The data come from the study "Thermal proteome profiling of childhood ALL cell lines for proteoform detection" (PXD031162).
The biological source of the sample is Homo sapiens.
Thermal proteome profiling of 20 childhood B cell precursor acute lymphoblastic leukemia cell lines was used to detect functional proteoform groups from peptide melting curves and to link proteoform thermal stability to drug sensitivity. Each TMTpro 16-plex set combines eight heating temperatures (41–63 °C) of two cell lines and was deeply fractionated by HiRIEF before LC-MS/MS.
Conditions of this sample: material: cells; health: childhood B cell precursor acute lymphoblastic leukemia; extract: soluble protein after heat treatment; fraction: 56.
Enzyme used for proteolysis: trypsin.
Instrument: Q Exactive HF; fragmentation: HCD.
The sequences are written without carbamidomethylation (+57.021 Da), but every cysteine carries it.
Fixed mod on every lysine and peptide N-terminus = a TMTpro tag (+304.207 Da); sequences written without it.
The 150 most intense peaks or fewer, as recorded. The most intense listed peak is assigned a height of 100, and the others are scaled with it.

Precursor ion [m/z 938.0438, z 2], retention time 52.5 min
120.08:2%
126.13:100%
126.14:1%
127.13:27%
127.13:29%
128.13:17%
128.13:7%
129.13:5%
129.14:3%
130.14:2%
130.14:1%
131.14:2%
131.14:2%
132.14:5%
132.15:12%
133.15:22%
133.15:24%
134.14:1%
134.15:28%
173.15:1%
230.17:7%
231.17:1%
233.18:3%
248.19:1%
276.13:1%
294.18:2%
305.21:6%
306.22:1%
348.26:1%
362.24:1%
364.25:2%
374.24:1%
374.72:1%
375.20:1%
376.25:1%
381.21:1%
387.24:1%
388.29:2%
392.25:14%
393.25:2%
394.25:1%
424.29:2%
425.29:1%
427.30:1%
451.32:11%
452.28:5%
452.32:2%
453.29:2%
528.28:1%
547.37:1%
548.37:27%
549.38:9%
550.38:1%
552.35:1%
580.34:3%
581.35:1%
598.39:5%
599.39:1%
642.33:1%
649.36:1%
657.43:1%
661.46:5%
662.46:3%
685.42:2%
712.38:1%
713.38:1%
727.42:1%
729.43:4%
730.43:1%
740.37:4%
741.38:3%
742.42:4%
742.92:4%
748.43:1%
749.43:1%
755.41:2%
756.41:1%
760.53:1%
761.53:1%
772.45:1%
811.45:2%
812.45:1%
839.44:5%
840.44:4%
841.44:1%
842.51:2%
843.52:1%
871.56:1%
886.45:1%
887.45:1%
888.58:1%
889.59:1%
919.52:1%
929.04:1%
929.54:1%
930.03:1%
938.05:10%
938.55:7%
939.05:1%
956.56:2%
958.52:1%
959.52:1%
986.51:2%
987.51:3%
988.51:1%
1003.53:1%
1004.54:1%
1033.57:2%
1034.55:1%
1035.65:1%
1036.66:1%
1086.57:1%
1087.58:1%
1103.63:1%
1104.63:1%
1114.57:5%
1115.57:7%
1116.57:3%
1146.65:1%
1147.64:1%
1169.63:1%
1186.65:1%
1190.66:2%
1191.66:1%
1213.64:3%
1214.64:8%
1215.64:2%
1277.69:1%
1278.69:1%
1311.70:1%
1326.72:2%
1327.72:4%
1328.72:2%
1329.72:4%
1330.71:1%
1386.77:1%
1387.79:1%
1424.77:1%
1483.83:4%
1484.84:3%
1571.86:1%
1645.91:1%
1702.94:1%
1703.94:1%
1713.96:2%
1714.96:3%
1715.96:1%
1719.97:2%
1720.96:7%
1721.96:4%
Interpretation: SPPVSFNLMFK
Probability: 0.99
Chemical formula: C76[13C]14H141N15[15N]4O21S
Monoisotopic mass: 1874.0621 Da
Precursor error: +5.8 ppm
Backbone bonds with an ion: 9 of 10
Source protein: Glycine--tRNA ligase (GARS1, P41250)
Location: 273-283
Taxon: Homo sapiens
Measured neutral mass: 1874.073 Da
Cleavage: one end was not made by the enzyme
Peak identities:
451.32: y1 +K
598.39: y2 +F
729.43: y3 +M
842.51: y4 +L
956.56: y5 +N
1103.63: y6 +F
1190.66: y7 +S
1386.77: y9 +PV
1483.83: y10 +P
742.42: y10^2
392.25: b1 +S
685.42: b4 +PPV
772.45: b5 +S
919.52: b6 +F
1033.57: b7 +N
1146.65: b8 +L
1277.69: b9 +M
364.25: a1
657.43: a4
929.04: prec-H2O^2
294.18: internal PPV
375.20: internal FNL
381.21: internal PPVS
528.28: internal PPVSF
642.33: internal PPVSFN
120.08: imm. F
305.21: tag ion
126.13: reporter
127.13: reporter
127.13: reporter
128.13: reporter
128.13: reporter
129.13: reporter
129.14: reporter
130.14: reporter
130.14: reporter
131.14: reporter
131.14: reporter
132.14: reporter
132.15: reporter
133.15: reporter
133.15: reporter
134.14: reporter
134.15: reporter
306.22: tag ion iso1
393.25: b1 iso1
394.25: b1 iso2
452.32: y1 iso1
599.39: y2 iso1
730.43: y3 iso1
742.92: y10^2 iso1
843.52: y4 iso1
929.54: prec-H2O^2 iso1
1104.63: y6 iso1
1147.64: b8 iso1
1191.66: y7 iso1
1278.69: b9 iso1
1484.84: y10 iso1